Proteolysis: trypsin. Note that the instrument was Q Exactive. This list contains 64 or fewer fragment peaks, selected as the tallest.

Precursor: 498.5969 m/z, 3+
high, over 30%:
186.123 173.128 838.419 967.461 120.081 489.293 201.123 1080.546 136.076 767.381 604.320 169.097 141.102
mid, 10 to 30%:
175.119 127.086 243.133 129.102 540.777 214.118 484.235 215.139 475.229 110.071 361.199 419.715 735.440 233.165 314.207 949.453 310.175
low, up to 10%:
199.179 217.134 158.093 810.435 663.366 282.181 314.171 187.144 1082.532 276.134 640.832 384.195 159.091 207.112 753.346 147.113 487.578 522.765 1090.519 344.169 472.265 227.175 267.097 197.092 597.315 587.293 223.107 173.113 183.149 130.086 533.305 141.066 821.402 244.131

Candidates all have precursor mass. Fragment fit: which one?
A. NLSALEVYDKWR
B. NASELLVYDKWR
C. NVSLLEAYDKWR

Option C, NVSLLEAYDKWR.

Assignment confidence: 0.99
Assigned peaks: y1 = 175.119; y2 = 361.199; y3 = 489.293; y4 = 604.320; y5 = 767.381; y5^2 = 384.195; y6 = 838.419; y6^2 = 419.715; y7 = 967.461; y7^2 = 484.235; y8 = 1080.546; y8^2 = 540.777; y9^2 = 597.315; y10^2 = 640.832; b2 = 214.118; y1-NH3 = 158.093; y2-NH3 = 344.169; y3-NH3 = 472.265; y4-NH3 = 587.293; y7-H2O = 949.453; y7-H2O^2 = 475.229; b2-NH3 = 197.092; a2 = 186.123; SL-CO internal = 173.128; LL-CO internal = 199.179; SL internal = 201.123; LE-CO internal = 215.139; LL internal = 227.175; LE internal = 243.133; DK internal = 244.131; LEA internal = 314.171; SLL internal = 314.207; immonium Y = 136.076; immonium W = 159.091